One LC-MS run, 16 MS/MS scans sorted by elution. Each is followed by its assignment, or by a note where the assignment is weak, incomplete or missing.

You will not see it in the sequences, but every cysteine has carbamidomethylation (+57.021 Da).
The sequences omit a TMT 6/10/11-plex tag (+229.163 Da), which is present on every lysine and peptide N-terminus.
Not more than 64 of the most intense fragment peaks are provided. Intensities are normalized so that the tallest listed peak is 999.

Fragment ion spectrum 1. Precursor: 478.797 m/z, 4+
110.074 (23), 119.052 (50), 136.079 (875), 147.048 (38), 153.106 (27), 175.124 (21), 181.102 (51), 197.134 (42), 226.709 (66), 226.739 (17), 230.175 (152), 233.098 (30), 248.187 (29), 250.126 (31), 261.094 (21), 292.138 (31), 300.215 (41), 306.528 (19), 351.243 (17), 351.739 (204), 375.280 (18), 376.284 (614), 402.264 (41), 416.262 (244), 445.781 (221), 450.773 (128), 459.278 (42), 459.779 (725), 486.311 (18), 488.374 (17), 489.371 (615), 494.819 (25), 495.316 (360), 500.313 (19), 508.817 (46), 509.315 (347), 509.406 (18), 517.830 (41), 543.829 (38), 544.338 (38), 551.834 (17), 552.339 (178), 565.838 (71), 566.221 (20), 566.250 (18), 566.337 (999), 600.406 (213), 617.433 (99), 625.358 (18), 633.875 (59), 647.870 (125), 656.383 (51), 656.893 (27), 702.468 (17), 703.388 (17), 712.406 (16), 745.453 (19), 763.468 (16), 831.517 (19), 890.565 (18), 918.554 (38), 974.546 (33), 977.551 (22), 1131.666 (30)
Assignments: 136.08 imm. Y; 230.18 intact tag; 292.14 internal YQ; 351.74 b2++; 376.28 y1+; 416.26 b3++; 450.77 b4-H2O++; 459.78 b4++; 489.37 y2+; 500.31 b5-H2O++; 509.32 b5++; 566.34 b6++; 600.41 y3-NH3+; 617.43 y3+; 647.87 b7++; 702.47 b2+; 703.39 b8-NH3++; 763.47 y4-NH3+; 831.52 b3+; 890.57 a4+; 918.55 b4+; 1131.67 b6+
Assignment: KDESVNYQLK as its M+1 isotope
Confidence: 99%
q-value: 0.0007

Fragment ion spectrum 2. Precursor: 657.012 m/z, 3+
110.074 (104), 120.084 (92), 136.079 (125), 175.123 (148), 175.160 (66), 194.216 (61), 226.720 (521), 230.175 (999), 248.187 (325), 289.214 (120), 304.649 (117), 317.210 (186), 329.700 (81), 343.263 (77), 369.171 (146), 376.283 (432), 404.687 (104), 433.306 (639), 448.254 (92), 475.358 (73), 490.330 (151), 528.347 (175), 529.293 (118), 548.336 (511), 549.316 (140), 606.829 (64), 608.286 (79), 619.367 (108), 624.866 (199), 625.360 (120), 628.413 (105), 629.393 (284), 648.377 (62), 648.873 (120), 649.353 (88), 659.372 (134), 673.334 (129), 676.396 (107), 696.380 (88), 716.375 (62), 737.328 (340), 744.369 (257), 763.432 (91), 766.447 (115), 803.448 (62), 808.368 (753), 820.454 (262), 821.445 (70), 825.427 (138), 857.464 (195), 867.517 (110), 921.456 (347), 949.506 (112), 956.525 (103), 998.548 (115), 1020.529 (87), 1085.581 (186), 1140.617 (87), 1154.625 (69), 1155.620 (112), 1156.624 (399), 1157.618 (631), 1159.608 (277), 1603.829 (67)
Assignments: 230.18 intact tag; 376.28 y1+; 433.31 y2+; 548.34 y3+; 608.29 b3+; 659.37 y4-NH3+; 673.33 b4-CH4SO+; 676.40 y4+; 737.33 b4+; 744.37 b5-CH4SO+; 763.43 y5+; 808.37 b5+; 820.45 y6+; 821.45 y6+ isotope; 857.46 b6-CH4SO+; 921.46 b6+; 949.51 y7+; 956.53 b7-CH4SO+; 1020.53 b7+; 1085.58 b8-CH4SO+
Assignment: M(+15.99)CAEAIVEGSQN(+0.98)GK
Confidence: 99%
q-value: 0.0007

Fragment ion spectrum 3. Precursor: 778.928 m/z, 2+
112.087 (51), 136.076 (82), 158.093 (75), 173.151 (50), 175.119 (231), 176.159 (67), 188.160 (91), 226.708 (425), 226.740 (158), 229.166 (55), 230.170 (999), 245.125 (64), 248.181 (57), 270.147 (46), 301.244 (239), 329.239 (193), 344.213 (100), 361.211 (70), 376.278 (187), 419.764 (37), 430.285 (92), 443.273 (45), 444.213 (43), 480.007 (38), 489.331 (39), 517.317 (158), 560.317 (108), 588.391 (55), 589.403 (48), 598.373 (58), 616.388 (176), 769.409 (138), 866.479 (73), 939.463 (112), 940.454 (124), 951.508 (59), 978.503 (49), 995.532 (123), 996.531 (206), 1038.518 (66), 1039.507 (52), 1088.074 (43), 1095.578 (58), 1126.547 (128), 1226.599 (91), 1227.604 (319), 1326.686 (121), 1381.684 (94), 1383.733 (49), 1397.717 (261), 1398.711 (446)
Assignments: 112.09 imm. R-NH3; 136.08 imm. Y; 158.09 y1-NH3+; 175.12 y1+; 230.17 intact tag; 245.13 y2-NH3+; 301.24 a1+; 329.24 b1+; 430.29 b2+; 444.21 y4-NH3+; 489.33 a3+; 517.32 b3+; 560.32 y5+; 588.39 a4+; 589.40 a4+ isotope; 598.37 b4-H2O+; 616.39 b4+; 769.41 prec-NH3++; 866.48 b6+; 939.46 y8+; 940.45 y8+ isotope; 995.53 b7+; 996.53 b7+ isotope; 1038.52 y9+; 1039.51 y9+ isotope; 1226.60 y11+; 1227.60 y11+ isotope
Assignment: VTSVYSEVQASR as its M+2 isotope
Confidence: 45%
Not ruled out: VTSVYSEVQ(+0.98)ASR as its M+1 isotope, probability 45%
The extra dalton could be deamidation or an isotope peak.

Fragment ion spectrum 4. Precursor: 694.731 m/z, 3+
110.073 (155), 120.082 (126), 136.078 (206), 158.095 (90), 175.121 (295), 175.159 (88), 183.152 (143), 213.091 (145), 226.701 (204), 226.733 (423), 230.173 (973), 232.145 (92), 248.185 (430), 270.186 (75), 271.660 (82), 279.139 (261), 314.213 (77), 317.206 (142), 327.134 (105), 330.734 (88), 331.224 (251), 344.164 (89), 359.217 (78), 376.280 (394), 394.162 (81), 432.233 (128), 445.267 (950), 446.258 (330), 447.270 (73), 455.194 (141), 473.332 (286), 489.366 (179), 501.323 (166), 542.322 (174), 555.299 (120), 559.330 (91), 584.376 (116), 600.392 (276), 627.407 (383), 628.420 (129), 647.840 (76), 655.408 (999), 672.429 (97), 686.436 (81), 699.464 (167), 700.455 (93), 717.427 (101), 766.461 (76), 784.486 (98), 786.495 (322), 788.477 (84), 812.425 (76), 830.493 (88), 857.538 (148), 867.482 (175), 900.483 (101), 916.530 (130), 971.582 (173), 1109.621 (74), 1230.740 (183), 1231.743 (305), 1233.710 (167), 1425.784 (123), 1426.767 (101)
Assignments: 158.10 y1-NH3+; 175.12 y1+; 230.17 intact tag; 232.15 y2+; 270.19 internal VVA; 317.21 b1+; 327.13 internal PDN; 445.27 b2+; 455.19 internal PDNQ; 501.32 y5+; 542.32 b3+; 600.39 y6+; 627.41 a4+; 628.42 a4+ isotope; 655.41 b4+; 699.46 y7+; 700.46 y7+ isotope; 786.50 y8+; 857.54 y9+; 867.48 b6+; 971.58 y10+; 1425.78 y14+; 1426.77 y14+ isotope
Assignment: SQPIPDNQNASVVAVVGR as its M+2 isotope
Confidence: 99%
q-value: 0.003

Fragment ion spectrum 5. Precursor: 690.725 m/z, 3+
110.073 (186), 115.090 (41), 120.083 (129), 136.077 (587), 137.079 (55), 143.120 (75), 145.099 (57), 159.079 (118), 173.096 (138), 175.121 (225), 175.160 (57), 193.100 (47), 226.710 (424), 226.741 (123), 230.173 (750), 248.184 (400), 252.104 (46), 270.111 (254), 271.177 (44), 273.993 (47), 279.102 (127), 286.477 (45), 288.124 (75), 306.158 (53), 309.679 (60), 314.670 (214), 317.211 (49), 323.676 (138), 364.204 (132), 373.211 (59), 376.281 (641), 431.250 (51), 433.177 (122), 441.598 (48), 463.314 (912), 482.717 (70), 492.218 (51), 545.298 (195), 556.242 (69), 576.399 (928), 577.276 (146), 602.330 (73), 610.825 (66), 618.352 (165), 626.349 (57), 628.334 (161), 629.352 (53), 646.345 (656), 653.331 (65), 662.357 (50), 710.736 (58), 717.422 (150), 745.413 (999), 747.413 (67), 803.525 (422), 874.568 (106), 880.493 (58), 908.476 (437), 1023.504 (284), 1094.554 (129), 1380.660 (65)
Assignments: 136.08 imm. Y; 137.08 imm. Y isotope; 145.10 internal AT-CO; 173.10 internal AT; 230.17 intact tag; 270.11 internal N(+0.98)AT-H2O; 279.10 internal YN(+0.98); 288.12 internal N(+0.98)AT; 317.21 b1+; 376.28 y1+; 431.25 b2+; 463.31 y2+; 545.30 b3+; 576.40 y3+; 618.35 a4+; 628.33 b4-H2O+; 646.35 b4+; 717.42 a5+; 745.41 b5+; 803.53 y6+; 874.57 y7+; 880.49 a6+; 908.48 b6+; 1023.50 b7+; 1094.55 b8+; 1380.66 b12+
Assignment: SNNTVYN(+0.98)ATAGGIISK as its M+1 isotope
Confidence: 90%

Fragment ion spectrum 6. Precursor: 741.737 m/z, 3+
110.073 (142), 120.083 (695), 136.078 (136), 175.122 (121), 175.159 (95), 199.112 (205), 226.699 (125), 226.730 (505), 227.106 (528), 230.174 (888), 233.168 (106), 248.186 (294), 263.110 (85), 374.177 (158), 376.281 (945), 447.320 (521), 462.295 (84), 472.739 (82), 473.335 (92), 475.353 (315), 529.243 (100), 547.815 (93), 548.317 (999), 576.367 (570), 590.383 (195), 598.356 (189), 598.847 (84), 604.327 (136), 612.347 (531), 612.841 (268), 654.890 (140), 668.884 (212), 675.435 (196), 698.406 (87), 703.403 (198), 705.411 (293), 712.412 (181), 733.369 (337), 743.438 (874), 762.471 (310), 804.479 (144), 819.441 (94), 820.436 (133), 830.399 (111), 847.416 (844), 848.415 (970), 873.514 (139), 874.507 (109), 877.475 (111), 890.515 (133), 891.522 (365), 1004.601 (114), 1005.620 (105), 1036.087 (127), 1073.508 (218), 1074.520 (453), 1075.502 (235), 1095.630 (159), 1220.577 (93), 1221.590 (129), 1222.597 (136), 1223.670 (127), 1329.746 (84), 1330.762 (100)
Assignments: 120.08 imm. F; 230.17 intact tag; 374.18 internal PEF; 376.28 y1+; 447.32 y2+; 576.37 y3+; 604.33 b4+; 675.44 y4+; 733.37 b5+; 762.47 y5+; 830.40 b6-NH3+; 847.42 b6+; 873.51 y6-NH3+; 874.51 y6-NH3+ isotope; 890.52 y6+; 1073.51 b8+; 1220.58 b9+; 1221.59 b9+ isotope; 1222.60 b9+ 2nd isotope
Assignment: SGTEENPEFIQSVEAK
Confidence: 99%
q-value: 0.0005

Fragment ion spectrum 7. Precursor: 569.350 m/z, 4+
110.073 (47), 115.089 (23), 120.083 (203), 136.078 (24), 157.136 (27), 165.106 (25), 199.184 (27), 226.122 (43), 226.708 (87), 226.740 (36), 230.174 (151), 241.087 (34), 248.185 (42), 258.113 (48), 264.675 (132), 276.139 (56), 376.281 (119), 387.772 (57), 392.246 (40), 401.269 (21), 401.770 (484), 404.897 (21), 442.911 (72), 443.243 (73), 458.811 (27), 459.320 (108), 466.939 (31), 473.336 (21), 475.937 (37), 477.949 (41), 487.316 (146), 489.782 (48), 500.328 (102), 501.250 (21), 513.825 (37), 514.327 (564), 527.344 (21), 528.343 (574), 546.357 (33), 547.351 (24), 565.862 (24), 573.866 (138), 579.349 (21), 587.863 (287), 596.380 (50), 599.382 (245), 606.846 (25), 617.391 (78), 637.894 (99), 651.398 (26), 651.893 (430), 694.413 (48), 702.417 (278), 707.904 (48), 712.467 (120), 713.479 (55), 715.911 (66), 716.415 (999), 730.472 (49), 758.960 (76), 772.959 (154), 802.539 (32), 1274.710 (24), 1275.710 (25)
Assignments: 120.08 imm. F; 226.12 internal PQ; 230.17 intact tag; 258.11 internal QE; 264.68 y3-H2O++; 276.14 internal QF; 376.28 y1+; 401.77 b3++; 459.32 y2+; 501.25 internal PQFQ; 514.33 b5++; 528.34 y3-H2O+; 546.36 y3+; 547.35 y3+ isotope; 579.35 b6-NH3++; 587.86 b6++; 599.38 y4-H2O+; 617.39 y4+; 651.89 b7++; 707.90 b8-NH3++; 712.47 y5-H2O+; 713.48 y5-H2O+ isotope; 716.42 b8++; 730.47 y5+; 772.96 b9++; 802.54 b3+
Assignment: TNKPQFQEIIAST(-18.01)K
Confidence: 85%
Not ruled out: something else, probability 15%
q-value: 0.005

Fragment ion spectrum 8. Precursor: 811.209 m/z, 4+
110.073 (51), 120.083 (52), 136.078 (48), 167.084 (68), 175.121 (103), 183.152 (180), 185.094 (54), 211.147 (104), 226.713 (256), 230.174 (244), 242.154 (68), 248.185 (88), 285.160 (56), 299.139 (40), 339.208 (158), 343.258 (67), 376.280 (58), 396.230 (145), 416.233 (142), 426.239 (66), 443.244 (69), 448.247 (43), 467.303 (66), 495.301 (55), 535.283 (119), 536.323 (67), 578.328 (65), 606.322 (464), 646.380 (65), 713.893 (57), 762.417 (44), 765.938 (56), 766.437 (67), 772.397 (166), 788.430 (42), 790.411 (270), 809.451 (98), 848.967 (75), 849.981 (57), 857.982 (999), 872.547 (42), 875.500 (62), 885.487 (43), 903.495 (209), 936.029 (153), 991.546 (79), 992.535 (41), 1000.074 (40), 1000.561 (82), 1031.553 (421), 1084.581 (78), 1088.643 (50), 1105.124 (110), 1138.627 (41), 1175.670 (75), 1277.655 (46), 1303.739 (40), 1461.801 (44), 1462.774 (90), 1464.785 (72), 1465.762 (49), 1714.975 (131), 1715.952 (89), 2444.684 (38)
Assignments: 167.08 internal PS-H2O; 175.12 y1+; 183.15 internal PL-CO; 185.09 internal PS; 211.15 internal PL; 230.17 intact tag; 242.15 internal LQ; 285.16 internal QGV; 299.14 internal PSGG; 339.21 internal LQP; 396.23 internal PLQG; 416.23 y4+; 426.24 internal PSLQ; 448.25 b2+; 495.30 internal PLQGV; 535.28 b3+; 578.33 a4+; 606.32 b4+; 762.42 a6+; 765.94 y13++; 766.44 y13++ isotope; 772.40 b6-H2O+; 790.41 b6+; 809.45 y14++; 848.97 y15-H2O++; 857.98 y15++; 875.50 a7+; 885.49 b7-H2O+; 903.50 b7+; 936.03 y17++; 991.55 y18-NH3++; 1000.07 y18++; 1000.56 y18++ isotope; 1031.55 b8+; 1088.64 y8+; 1105.12 y20++; 1175.67 y9+; 1303.74 y10+; 1714.98 y15+; 1715.95 y15+ isotope
Assignment: SMSAPSLQPLQGVPSGGLQSSEVKPSGR as its M+2 isotope
Confidence: 99%
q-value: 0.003

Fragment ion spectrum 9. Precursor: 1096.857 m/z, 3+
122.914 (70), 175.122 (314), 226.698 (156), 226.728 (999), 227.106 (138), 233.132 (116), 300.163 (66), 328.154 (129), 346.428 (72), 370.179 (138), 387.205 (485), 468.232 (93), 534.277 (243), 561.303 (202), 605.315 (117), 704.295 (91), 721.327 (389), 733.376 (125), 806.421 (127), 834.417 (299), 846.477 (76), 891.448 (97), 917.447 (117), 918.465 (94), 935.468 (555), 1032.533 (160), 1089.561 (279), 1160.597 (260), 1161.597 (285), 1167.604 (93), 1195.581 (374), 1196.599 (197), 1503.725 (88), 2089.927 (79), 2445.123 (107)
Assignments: 175.12 y1+; 227.11 internal PE; 300.16 internal EVA; 328.15 internal PET; 370.18 y3-NH3+; 387.21 y3+; 534.28 y4+; 561.30 b3+; 605.32 y5+; 721.33 b4+; 733.38 y6+; 806.42 a5+; 834.42 b5+; 846.48 y7+; 917.45 b6-H2O+; 918.47 b6-H2O+ isotope; 935.47 b6+; 1032.53 b7+; 1089.56 y10+; 1160.60 y11+; 1161.60 y11+ isotope; 1167.60 a8+; 1195.58 b8+; 1196.60 b8+ isotope; 1503.73 y14+
Assignment: MEACITPYPETSSSDEVAGGELQAFPDR as its M+2 isotope
Confidence: 99%
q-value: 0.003

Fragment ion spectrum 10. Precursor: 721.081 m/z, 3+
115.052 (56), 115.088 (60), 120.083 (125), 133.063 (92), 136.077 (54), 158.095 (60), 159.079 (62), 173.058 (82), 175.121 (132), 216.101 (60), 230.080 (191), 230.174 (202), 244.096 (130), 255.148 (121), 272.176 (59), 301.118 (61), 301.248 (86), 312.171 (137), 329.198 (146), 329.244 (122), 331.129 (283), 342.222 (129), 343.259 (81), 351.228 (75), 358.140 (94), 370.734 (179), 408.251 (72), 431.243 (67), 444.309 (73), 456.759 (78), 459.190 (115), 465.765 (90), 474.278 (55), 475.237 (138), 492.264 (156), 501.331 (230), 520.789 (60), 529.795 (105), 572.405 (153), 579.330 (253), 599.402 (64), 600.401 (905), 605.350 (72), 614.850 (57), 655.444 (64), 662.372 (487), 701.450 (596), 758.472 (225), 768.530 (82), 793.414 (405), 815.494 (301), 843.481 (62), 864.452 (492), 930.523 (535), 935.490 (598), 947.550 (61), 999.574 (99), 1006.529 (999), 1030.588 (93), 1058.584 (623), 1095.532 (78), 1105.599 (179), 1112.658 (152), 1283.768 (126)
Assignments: 120.08 imm. F; 158.10 y1-NH3+; 175.12 y1+; 230.17 intact tag; 408.25 y7++; 456.76 y8-NH3++; 520.79 y9-H2O++; 529.80 y9++; 614.85 y11++; 815.49 y7+; 1058.58 y9+
Assignment: APFTNGLGLENVNVVTQR as its M+3 isotope
Confidence: 45%
Not ruled out: GRILAGTCHSAKM(+15.99)QR as its M+1 isotope, probability 10%; something else, probability 45%
More than one sequence is compatible with the scan.

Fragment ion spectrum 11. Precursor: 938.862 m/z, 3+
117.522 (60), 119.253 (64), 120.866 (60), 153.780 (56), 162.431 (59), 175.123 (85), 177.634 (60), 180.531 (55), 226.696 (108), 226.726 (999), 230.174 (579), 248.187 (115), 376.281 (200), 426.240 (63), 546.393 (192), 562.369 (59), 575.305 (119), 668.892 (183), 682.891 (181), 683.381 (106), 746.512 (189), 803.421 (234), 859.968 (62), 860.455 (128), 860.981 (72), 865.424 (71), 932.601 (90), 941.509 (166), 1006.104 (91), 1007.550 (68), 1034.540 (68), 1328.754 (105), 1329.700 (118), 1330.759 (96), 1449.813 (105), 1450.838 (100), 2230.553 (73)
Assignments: 230.17 intact tag; 376.28 y1+; 546.39 y3+; 562.37 internal GFK; 575.31 b3+; 682.89 b8++; 683.38 b8++ isotope; 746.51 y5+; 803.42 b5+; 859.97 b11++; 860.46 b6+; 932.60 y6+; 941.51 b12++; 1006.10 y13++; 1034.54 b13++; 1449.81 y10+; 1450.84 y10+ isotope
Assignment: ESEIDGFKPQEYWTVGIK as its M+1 isotope
Confidence: 90%
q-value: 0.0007

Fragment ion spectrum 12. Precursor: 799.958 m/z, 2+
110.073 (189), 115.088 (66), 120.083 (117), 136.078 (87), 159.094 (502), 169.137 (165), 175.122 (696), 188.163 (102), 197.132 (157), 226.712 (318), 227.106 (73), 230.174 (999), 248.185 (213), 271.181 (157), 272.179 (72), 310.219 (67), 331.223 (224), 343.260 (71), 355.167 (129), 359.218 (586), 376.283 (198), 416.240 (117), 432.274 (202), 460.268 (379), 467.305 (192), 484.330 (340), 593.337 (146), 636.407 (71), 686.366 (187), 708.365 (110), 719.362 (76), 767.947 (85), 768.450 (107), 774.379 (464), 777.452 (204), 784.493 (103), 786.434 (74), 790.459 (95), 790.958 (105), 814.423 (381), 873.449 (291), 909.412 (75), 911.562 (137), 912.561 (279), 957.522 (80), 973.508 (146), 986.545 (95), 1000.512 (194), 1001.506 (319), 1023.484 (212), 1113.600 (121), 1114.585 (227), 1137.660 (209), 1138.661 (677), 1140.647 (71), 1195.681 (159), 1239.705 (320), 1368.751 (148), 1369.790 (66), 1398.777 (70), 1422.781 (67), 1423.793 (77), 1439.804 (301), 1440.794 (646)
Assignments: 159.09 imm. W; 175.12 y1+; 230.17 intact tag; 271.18 y2-NH3+; 310.22 internal IPV; 331.22 a1+; 355.17 internal PEQ; 359.22 b1+; 432.27 a2+; 460.27 b2+; 467.31 y4-NH3+; 484.33 y4+; 686.37 b4+; 786.43 a5+; 814.42 b5+; 911.56 y7+; 912.56 y7+ isotope; 1000.51 b6+; 1001.51 b6+ isotope; 1113.60 b7+; 1137.66 y9+; 1138.66 y9+ isotope
Assignment: ETPEQWIPVLR as its M+2 isotope
Confidence: 70%
Not ruled out: ETPEQ(+0.98)WIPVLR as its M+1 isotope, probability 20%
The extra dalton could be deamidation or an isotope peak.

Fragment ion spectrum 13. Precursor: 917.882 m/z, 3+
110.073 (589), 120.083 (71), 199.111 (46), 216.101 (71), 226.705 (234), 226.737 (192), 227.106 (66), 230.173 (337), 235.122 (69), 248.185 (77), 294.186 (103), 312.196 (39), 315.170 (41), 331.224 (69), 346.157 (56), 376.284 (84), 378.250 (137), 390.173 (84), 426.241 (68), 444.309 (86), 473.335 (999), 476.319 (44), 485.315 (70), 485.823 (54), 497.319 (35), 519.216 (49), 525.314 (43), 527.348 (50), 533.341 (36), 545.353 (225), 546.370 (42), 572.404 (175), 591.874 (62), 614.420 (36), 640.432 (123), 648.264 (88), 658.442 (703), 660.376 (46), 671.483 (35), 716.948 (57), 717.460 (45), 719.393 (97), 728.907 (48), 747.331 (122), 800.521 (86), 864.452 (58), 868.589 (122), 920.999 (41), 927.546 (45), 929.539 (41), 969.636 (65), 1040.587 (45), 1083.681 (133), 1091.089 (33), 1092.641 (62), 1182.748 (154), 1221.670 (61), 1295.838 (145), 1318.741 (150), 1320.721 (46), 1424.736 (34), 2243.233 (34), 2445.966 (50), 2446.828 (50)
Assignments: 110.07 imm. H; 199.11 internal PE-CO; 216.10 internal TN; 227.11 internal PE; 230.17 intact tag; 235.12 internal HP; 294.19 internal TIP-H2O; 312.20 internal TIP; 315.17 internal TNV; 331.22 b1+; 376.28 y1+; 390.17 internal PEY; 426.24 internal PITN; 444.31 b2+; 473.34 y2+; 519.22 internal PEYE; 525.31 internal PITNV; 527.35 b3-H2O+; 545.35 b3+; 572.40 y3+; 640.43 b4-H2O+; 648.26 internal PEYEE; 658.44 b4+; 671.48 y4+; 716.95 b11++; 717.46 b11++ isotope; 719.39 y10-H2O++; 747.33 internal PEYEEV; 800.52 y5+; 868.59 b6+; 929.54 y6+; 969.64 b7+; 1040.59 b16++; 1083.68 b8+; 1092.64 y7+; 1182.75 b9+; 1221.67 y8+; 1295.84 b10+; 1318.74 y9+
Assignment: TLTIPITNVIHPEYEEVVPK as its M+1 isotope
Confidence: 99%
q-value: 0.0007

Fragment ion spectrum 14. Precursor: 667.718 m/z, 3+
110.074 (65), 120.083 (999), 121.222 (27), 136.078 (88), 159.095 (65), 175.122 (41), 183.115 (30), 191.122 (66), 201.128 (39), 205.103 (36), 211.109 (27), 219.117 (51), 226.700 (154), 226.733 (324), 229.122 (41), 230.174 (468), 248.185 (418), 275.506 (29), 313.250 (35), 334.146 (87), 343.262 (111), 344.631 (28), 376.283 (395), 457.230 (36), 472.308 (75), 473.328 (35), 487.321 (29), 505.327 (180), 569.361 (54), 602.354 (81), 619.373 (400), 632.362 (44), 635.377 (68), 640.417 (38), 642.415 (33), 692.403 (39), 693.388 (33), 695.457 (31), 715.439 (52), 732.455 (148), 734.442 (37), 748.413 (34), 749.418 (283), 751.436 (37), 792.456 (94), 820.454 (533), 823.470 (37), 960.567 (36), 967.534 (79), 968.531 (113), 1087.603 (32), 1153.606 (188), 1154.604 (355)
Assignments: 120.08 imm. F; 136.08 imm. Y; 191.12 internal AF-CO; 201.13 internal DL-CO; 219.12 internal AF; 229.12 internal DL; 230.17 intact tag; 334.15 internal FAD; 343.26 b1+; 376.28 y1+; 472.31 b2+; 487.32 y2-H2O+; 505.33 y2+; 602.35 y3-NH3+; 619.37 y3+; 635.38 b3+; 692.40 b4+; 715.44 y4-NH3+; 732.46 y4+; 749.42 b5+; 792.46 a6+; 820.45 b6+; 960.57 y6+; 967.53 b7+; 968.53 b7+ isotope; 1153.61 b9+; 1154.60 b9+ isotope
Assignment: IEYGGAFADLLNEK as its M+3 isotope
Confidence: 99%
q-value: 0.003

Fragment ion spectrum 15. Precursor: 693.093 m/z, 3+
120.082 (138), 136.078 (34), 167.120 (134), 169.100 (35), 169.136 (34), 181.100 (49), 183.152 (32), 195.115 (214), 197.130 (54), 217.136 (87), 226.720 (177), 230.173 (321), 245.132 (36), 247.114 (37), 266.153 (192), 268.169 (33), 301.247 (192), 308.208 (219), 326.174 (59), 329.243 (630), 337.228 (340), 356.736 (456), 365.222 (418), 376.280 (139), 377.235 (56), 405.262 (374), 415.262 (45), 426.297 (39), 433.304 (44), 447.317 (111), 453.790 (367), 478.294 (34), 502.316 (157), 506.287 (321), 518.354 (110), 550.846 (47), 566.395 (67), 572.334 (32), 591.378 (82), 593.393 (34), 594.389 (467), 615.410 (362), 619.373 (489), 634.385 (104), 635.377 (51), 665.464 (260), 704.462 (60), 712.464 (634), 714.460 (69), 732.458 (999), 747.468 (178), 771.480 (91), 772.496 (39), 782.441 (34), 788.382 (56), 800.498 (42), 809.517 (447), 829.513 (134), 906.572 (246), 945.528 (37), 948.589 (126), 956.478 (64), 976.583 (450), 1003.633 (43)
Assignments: 120.08 imm. F; 167.12 internal PP-CO; 169.10 internal PA; 195.12 internal PP; 217.14 internal PF-CO; 230.17 intact tag; 245.13 internal PF; 266.15 internal PPA; 308.21 y4++; 356.74 y5++; 376.28 y1+; 405.26 y6++; 447.32 y2+; 453.79 y7++; 478.29 a2+; 502.32 y8++; 506.29 b2+; 518.35 y3+; 550.85 y9++; 591.38 a3+; 615.41 y4+; 619.37 b3+; 704.46 a4+; 712.46 y5+; 732.46 b4+; 809.52 y6+; 829.51 b5+; 906.57 y7+; 948.59 a6+; 976.58 b6+; 1003.63 y8+
Assignment: FELLPFPPPPPPAAK as its M+1 isotope
Confidence: 99%
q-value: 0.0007

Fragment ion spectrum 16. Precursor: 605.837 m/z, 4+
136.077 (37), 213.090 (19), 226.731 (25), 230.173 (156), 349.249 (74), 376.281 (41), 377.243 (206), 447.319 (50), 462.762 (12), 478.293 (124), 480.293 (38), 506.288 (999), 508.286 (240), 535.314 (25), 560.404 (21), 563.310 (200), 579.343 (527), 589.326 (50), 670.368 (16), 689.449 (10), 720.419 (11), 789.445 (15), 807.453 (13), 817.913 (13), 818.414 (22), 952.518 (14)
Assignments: 136.08 imm. Y; 213.09 internal PD; 230.17 intact tag; 349.25 a1+; 376.28 y1+; 377.24 b1+; 447.32 y2+; 478.29 a2+; 506.29 b2+; 560.40 y3+; 579.34 a3+; 589.33 b3-H2O+; 689.45 y4+; 720.42 b4+; 789.45 b5-H2O+; 807.45 b5+; 952.52 b6-H2O+
Assignment: FETLSYLPDLSDVELAK + a sodium ion in place of a proton (+21.982 Da) (site open)
Confidence: 90%

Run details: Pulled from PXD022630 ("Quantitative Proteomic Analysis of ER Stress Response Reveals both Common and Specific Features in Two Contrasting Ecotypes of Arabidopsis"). This one is from Arabidopsis thaliana. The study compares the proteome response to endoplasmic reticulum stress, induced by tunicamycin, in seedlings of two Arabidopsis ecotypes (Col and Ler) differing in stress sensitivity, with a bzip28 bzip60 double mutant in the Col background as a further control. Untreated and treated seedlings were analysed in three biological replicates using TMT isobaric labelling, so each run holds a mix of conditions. Cleavage enzyme: trypsin. Data were collected with HCD fragmentation on Q Exactive.